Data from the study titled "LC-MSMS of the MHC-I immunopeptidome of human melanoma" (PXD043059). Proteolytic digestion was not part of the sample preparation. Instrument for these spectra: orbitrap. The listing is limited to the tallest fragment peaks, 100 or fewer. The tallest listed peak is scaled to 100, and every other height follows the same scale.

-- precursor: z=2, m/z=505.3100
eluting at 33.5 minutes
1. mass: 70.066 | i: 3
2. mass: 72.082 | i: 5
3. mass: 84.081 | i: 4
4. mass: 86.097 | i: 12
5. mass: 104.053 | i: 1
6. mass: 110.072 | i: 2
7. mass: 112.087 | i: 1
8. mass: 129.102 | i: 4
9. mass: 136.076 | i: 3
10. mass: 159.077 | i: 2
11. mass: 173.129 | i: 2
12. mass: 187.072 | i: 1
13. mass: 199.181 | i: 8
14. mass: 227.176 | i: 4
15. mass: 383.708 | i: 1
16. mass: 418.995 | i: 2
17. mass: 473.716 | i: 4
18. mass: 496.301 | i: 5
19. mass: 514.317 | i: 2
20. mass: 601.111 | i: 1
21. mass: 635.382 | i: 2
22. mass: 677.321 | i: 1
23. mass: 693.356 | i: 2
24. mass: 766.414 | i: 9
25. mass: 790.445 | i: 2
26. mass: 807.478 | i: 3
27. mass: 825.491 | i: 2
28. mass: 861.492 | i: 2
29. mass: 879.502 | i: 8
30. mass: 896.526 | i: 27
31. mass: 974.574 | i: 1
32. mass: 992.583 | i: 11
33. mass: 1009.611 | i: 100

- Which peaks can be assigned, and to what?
  y4	496.301
y7 +LMR	896.526
b2 +LL	227.176
b4 +MR	514.317
b6 +HR	807.478
y6-NH3	766.414
y6-NH3^2	383.708
y7-NH3	879.502
b6-NH3	790.445
b7-NH3	861.492
a2	199.181
parent	1009.611
imm L/I	86.097
imm M	104.053
imm H	110.072
imm R-NH3	112.087

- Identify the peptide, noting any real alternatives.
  {"LLMRHRAL": "99%"}